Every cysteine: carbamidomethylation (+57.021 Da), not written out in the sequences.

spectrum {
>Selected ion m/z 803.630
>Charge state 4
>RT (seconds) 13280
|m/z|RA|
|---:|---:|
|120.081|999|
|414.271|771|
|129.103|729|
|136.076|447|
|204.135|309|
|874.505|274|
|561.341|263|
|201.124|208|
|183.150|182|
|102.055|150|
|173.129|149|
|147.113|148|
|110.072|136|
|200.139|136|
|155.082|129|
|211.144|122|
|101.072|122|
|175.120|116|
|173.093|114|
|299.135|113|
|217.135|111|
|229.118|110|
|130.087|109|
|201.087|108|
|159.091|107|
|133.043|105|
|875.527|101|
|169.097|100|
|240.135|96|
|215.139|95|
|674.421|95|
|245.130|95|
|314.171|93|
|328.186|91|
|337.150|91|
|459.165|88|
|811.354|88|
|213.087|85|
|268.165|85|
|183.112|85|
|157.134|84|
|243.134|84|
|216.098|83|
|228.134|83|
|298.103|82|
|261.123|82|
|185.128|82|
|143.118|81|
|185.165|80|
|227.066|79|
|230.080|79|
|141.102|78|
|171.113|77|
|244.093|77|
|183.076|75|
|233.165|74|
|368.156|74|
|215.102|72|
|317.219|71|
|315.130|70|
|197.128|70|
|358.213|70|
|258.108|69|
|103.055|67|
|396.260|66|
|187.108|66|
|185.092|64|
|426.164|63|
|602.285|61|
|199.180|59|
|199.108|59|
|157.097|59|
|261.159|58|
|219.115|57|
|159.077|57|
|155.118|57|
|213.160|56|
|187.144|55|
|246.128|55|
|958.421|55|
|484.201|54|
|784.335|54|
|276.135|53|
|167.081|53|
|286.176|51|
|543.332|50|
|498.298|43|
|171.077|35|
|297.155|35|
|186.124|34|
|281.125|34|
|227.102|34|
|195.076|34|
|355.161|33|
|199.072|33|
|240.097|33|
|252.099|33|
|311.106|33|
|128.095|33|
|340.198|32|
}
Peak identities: {"y1 +K": 147.113, "y2 +G": 204.135, "y3 +L": 317.219, "y4 +P": 414.271, "y5 +F": 561.341, "y6 +I": 674.421, "y8 +AE": 874.505, "b2 +EA": 201.087, "y1-H2O": 129.103, "y1-NH3": 130.087, "y2-H2O": 186.124, "y2-NH3": 187.108, "y4-H2O": 396.260, "b2-H2O": 183.076, "b3-H2O": 298.103, "b4-H2O": 426.164, "b7-H2O": 811.354, "b8-H2O": 958.421, "a1": 102.055, "a2": 173.093, "internal PLG": 268.165, "internal LAE": 314.171, "internal ADQ": 315.130, "internal IFP": 358.213, "Imm-Q": 101.072, "Imm-F": 120.081, "Imm-C(cam)": 133.043}
Hits:
  EADQKEQFSQGSPSN(deam)CLETSLAEIFPLGK: 50%
  EADQKEQFSQ(deam)GSPSNCLETSLAEIFPLGK: 30%
  EADQKEQFSQGSPSNCLETSLAEIFPLGK at M+1: 5%
From protein: Fructose-2,6-bisphosphatase TIGAR (TIGAR, Q9NQ88)
Protein positions: 146-174
Protein's organism: Homo sapiens
Precursor neutral mass: 3210.491 Da

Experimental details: The sample is from Homo sapiens. Sample conditions: strain: HUVEC (primary human umbilical vein endothelial cells); material: endothelial cells; treatment: interleukin 1-beta; extract: cytoplasmic fraction; method: Q Exactive, data-dependent acquisition, label-free. Digestion enzyme: trypsin. MS2 fragmentation method: HCD.